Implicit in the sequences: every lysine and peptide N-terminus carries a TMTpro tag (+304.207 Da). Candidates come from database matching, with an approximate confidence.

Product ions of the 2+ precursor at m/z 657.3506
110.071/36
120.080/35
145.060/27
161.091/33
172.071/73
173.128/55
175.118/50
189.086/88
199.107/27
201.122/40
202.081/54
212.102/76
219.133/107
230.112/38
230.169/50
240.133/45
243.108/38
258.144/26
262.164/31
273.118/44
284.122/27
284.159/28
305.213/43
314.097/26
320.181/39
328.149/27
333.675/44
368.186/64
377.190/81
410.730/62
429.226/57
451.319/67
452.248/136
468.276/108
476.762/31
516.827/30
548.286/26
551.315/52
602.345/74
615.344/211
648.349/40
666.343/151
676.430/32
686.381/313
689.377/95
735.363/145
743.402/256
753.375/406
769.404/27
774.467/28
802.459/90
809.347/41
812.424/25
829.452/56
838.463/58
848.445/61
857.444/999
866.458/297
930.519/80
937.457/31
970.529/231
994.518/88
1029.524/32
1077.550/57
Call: M[Oxidation]VDSLQTSL - high
Elemental formula: C49[13C]7H97N11[15N]2O20S | Monoisotopic mass: 1312.6869 Da | Intensity explained: 35% | Bonds covered: 7 of 8 | Precursor neutral mass: 1312.687 Da
Fragment matches: 753.375 -> b4 | 866.458 -> b5 | 666.343 -> b3 | 735.363 -> b4-H2O | 452.248 -> b1 | 219.133 -> y2 | 689.377 -> b4-CH4SO | 802.459 -> b5-CH4SO | 994.518 -> b6 | 930.519 -> b6-CH4SO | 602.345 -> b3-CH4SO | 848.445 -> b5-H2O | 838.463 -> a5 | 1077.550 -> b7-H2O | 551.315 -> b2 | 305.213 -> whole tag | 648.349 -> y6 | 201.122 -> y2-H2O | 320.181 -> y3

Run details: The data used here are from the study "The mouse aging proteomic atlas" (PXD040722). Organism(s): Mus musculus. Conditions of this sample: strain: C57BL/6J; genotype: wild type; mixed in run: ages 6, 15, 24 and 30 months. The proteins had been digested by trypsin. Instrument | Orbitrap Fusion Lumos.